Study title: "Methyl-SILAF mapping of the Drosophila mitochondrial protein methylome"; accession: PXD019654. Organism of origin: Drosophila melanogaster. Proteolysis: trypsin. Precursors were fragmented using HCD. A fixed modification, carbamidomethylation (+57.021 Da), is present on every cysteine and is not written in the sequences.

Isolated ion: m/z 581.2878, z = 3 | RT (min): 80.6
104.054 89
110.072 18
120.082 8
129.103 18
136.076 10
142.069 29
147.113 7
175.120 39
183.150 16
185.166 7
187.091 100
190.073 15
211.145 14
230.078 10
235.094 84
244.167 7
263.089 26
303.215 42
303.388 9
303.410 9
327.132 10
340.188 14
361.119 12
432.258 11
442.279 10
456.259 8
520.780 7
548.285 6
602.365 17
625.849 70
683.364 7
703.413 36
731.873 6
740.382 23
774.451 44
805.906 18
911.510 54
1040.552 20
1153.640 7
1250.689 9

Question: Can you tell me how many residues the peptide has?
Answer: Its length is 15 residues.

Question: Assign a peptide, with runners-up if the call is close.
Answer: MMNDPLEHATGIEKR, 99%

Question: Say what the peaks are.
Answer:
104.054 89 M immonium
110.072 18 H immonium
120.082 8 ?
129.103 18 ?
136.076 10 ?
142.069 29 ?
147.113 7 ?
175.120 39 y(1)
183.150 16 PL-CO internal
185.166 7 ?
187.091 100 ?
190.073 15 ?
211.145 14 PL internal
230.078 10 ND internal
235.094 84 a(2)
244.167 7 ?
263.089 26 b(2)
303.215 42 y(2)
303.388 9 ?
303.410 9 ?
327.132 10 NDP internal
340.188 14 PLE internal
361.119 12 MND internal
432.258 11 y(3)
442.279 10 ?
456.259 8 y(8)++
520.780 7 y(9)++
548.285 6 PLEHA internal
602.365 17 y(5)
625.849 70 y(11)++
683.364 7 y(12)++
703.413 36 y(6)
731.873 6 y(13)-NH3++
740.382 23 y(13)++
774.451 44 y(7)
805.906 18 y(14)++
911.510 54 y(8)
1040.552 20 y(9)
1153.640 7 y(10)
1250.689 9 y(11)

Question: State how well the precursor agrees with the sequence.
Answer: The error is +7.4 ppm, given a calculated m/z of 581.2835.

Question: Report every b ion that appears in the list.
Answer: b2.

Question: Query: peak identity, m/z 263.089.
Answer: The peak at m/z 263.089 is b(2): the first 2 residues (MM), charge 1+.